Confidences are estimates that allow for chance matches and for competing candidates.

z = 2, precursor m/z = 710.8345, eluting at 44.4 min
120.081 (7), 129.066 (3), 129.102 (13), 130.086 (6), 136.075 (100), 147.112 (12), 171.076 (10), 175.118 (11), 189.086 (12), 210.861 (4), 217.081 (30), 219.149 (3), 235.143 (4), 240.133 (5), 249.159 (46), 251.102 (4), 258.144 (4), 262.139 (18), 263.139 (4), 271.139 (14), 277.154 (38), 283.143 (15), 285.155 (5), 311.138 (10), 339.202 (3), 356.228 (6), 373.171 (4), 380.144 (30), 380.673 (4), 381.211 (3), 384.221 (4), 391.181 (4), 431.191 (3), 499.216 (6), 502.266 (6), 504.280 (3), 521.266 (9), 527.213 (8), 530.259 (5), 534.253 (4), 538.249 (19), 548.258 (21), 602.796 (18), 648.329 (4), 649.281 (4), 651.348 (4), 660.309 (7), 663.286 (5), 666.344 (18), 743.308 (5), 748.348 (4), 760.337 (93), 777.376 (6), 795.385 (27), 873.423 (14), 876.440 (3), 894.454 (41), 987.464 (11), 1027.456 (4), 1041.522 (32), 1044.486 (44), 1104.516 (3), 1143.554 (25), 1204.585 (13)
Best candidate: TDYFVEKFEDK
P(correct): 0.99
Modifications: none
Calculated mass: 1419.6558 Da
Backbone bonds with an ion: 10 of 10
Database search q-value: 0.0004
Residues the ladder does not order: none
Peak labels: 120.081 immonium F | 129.102 y(1)-H2O | 130.086 y(1)-NH3 | 136.075 immonium Y | 147.112 y(1) | 189.086 a(2) | 217.081 b(2) | 240.133 internal EK-H2O | 258.144 internal EK | 262.139 y(2) | 283.143 internal YF-CO | 311.138 internal YF | 373.171 y(3)-H2O | 380.144 b(3) | 391.181 y(3) | 499.216 a(4) | 504.280 internal FVEK | 521.266 y(8)++ | 527.213 b(4) | 534.253 internal EKFE | 538.249 y(4) | 602.796 y(9)++ | 648.329 y(5)-H2O | 660.309 y(10)++ | 666.344 y(5) | 777.376 y(6)-H2O | 795.385 y(6) | 876.440 y(7)-H2O | 894.454 y(7) | 1041.522 y(8) | 1204.585 y(9)

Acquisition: Organism: Actinia fragacea. Conditions of this sample: material: nematocysts; extract: SDT buffer protein extract, trypsin digest. For digestion, trypsin was used. Acquisition was done on Q Exactive HF.